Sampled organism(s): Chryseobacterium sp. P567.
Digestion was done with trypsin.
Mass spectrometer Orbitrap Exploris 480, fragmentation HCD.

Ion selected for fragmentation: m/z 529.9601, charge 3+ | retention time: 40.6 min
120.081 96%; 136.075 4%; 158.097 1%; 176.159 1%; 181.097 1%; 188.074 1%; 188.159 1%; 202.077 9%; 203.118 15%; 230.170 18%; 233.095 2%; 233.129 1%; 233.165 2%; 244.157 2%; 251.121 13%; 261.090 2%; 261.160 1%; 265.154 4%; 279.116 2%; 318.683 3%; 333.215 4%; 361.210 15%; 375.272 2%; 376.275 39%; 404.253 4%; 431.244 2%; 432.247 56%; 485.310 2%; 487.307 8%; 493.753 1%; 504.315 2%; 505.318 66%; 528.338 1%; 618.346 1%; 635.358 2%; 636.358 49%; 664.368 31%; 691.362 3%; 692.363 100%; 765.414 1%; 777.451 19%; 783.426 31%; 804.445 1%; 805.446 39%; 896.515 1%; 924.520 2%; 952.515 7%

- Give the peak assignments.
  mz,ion
376.275,y1 +K(tmt)
505.318,y2 +E
636.358,y3 +M
318.683,y3^2
783.426,y4 +F
896.515,y5 +I
361.210,b1 +(tmt)-M
432.247,b2 +A
692.363,b4 +PY
805.446,b5 +I
952.515,b6 +F
487.307,y2-H2O
244.157,y2-H2O^2
618.346,y3-H2O
765.414,y4-H2O
333.215,a1
404.253,a2
664.368,a4
777.451,a5
924.520,a6
233.095,ME-CO internal
233.165,IF-CO internal
251.121,FM-CO internal
261.090,ME internal
261.160,IF internal
279.116,FM internal
120.081,imm(F)
136.075,imm(Y)
230.170,cleaved tag

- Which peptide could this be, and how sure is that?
  (tmt)-MAPYIFMEK(tmt)
Estimated probability: 99%

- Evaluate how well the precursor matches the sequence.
  theoretical_mz=529.9608; error=-1.4 ppm.

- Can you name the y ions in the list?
  y1, y2, y3, y4 and y5.